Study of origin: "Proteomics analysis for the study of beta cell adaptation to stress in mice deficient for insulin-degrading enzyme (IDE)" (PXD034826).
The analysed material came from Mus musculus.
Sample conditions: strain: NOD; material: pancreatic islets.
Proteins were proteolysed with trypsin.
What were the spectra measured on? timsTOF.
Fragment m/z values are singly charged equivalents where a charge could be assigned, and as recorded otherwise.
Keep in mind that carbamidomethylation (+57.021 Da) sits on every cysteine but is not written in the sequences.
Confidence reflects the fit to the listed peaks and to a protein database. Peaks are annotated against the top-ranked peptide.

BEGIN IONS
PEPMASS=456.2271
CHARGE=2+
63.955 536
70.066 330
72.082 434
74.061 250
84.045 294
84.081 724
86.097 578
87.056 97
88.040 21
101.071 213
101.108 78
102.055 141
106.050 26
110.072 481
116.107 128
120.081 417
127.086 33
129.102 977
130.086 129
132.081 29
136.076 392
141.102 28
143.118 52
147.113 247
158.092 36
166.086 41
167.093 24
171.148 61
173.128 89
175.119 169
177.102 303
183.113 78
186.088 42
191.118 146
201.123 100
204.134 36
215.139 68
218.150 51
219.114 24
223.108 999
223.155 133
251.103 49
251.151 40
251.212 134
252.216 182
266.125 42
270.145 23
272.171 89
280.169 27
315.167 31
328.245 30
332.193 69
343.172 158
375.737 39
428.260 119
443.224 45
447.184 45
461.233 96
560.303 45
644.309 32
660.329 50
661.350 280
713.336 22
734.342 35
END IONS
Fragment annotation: 72.082 imm. V, 74.061 imm. T, 84.045 imm. E-H2O, 84.081 imm. K-NH3, 87.056 imm. N, 101.108 imm. K, 102.055 imm. E, 129.102 y1-H2O, 130.086 y1-NH3, 136.076 imm. Y, 147.113 y1, 201.123 y2-NH3, 218.150 y2, 223.108 a2, 251.103 b2, 315.167 y3-NH3, 332.193 y3, 443.224 y4-H2O, 461.233 y4, 560.303 y5, 661.350 y6
Best match: SYTVENAK (95%)
Modifications: none
Molecular formula: C39H62N10O15
Matched intensity: 52%
Backbone bonds with an ion: 6 of 7
Source protein: Tryptophan--tRNA ligase, cytoplasmic (Wars1, P32921)
Location: 217-224
Taxon: Mus musculus
Observed mass: 910.440 Da
Cleavage: one end was not made by the enzyme
Residues the ladder does not order: S1-Y2